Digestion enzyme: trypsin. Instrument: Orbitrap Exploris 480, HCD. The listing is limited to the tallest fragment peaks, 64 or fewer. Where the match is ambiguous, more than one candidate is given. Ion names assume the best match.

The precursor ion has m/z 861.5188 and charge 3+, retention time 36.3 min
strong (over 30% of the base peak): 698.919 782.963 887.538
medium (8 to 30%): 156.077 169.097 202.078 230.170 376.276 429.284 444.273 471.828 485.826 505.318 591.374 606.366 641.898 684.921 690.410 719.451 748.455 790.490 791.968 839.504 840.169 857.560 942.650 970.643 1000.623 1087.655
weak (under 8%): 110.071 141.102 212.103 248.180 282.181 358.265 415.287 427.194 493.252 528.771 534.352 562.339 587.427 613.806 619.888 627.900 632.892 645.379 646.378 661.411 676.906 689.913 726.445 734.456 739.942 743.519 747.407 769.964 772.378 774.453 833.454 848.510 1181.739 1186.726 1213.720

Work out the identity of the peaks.
376.28 is y1, 505.32 is y2, 606.37 is y3, 719.45 is y4, 790.49 is y5, 887.54 is y6, 444.27 is y6²⁺, 1000.62 is y7, 1087.66 is y8, 1186.73 is y9, 587.43 is b1, 743.52 is b3, 857.56 is b4, 429.28 is b4²⁺, 970.64 is b5, 485.83 is b5²⁺, 534.35 is b6²⁺, 1181.74 is b7, 591.37 is b7²⁺, 641.90 is b8²⁺, 698.92 is b9²⁺, 748.46 is b10²⁺, 791.97 is b11²⁺, 848.51 is b12²⁺, 358.27 is y1-H2O, 632.89 is b8-H2O²⁺, 689.91 is b9-H2O²⁺, 690.41 is b9-NH3²⁺, 739.94 is b10-NH3²⁺, 782.96 is b11-H2O²⁺, 839.50 is b12-H2O²⁺, 942.65 is a5, 141.10 is int PA-CO, 169.10 is int PA, 212.10 is int PN, 282.18 is int LPA, 427.19 is int PNTN, 230.17 is tag ion

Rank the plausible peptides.
[TMT6plex]-K[TMT6plex]GVNLPNTNVSLPALTEK[TMT6plex] - firm

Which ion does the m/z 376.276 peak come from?
Peak m/z 376.276 -> y1: the last residue (K), charge 1+.

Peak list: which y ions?
y1, y2, y3, y4, y5, y6, y7, y8 and y9.